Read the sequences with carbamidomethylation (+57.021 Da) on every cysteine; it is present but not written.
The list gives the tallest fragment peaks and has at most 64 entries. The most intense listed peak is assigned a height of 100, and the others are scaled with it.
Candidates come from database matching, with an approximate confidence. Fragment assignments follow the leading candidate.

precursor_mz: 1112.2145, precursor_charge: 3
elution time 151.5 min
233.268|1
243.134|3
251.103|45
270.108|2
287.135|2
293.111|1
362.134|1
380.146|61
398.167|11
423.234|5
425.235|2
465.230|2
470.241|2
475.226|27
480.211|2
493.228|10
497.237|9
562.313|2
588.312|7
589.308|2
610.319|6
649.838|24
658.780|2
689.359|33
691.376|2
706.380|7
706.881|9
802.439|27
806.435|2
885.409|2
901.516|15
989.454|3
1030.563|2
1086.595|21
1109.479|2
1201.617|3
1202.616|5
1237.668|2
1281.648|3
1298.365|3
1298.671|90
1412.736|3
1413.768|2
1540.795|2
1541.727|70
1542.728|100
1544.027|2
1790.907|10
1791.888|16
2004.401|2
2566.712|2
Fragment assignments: 243.13 = int(EL) | 251.10 = int(SY) | 270.11 = int(PDG) | 287.14 = y2-NH3 | 293.11 = int(YE) | 362.13 = int(SYE-H2O) | 380.15 = int(SYE) | 398.17 = int(PDGQ) | 475.23 = y4 | 493.23 = int(SYEL) | 497.24 = int(PDGQV) | 588.31 = y5 | 610.32 = int(PDGQVI) | 649.84 = y12^2 | 689.36 = y6 | 706.38 = y13^2 | 706.88 = y13^2+i | 802.44 = y7 | 901.52 = y8 | 1086.60 = y10 | 1201.62 = y11 | 1202.62 = y11+i | 1281.65 = y12-NH3 | 1298.67 = y12 | 1540.80 = y14 | 1790.91 = y16
Best candidate: (carb)-QEMVRAAASSSPERSYELPDGQVITIGNER as its M+1 isotope [90%]
Formula: C138H225N43O51S | Share of listed intensity explained: 65% | Backbone bonds with an ion: 11 of 29 | Source protein: Beta-actin-like protein 2 (ACTBL2, Q562R1) | Organism: Homo sapiens | Neutral mass: 3333.622 Da (M+1 peak) | Order taken from the database: Q1-R14, S15-Y16, G21-Q22, G27-R30

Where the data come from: Derived from Homo sapiens. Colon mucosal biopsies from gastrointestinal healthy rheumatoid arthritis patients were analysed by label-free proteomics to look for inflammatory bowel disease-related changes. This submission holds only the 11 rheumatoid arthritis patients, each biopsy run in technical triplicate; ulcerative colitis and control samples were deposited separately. Recorded for this sample: material: colon mucosa biopsy; clinical group: rheumatoid arthritis, gastrointestinal healthy; method: label-free LC-MS/MS, Q Exactive Plus, positive DDA. The peptide ions were fragmented by HCD.